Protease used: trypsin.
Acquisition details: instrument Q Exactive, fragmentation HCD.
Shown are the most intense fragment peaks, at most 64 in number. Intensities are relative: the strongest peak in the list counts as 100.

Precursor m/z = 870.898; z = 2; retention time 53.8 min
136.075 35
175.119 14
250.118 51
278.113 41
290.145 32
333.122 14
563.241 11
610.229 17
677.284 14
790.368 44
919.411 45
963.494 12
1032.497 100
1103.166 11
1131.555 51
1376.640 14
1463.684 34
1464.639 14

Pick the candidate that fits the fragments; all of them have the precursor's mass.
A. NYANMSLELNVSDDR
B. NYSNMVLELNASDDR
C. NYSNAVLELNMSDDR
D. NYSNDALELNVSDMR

B
Match counts for b and y ions: 4 for A, 12 for B, 5 for C and 4 for D.

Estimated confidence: 0.99
Fragment ions: y1 175.119, y2 290.145, y5 563.241, y6 677.284, y7 790.368, y8 919.411, y9 1032.497, y10 1131.555, y12 1376.640, y13 1463.684, b2 278.113, b5 610.229, a2 250.118, internal SNM 333.122, imm(Y) 136.075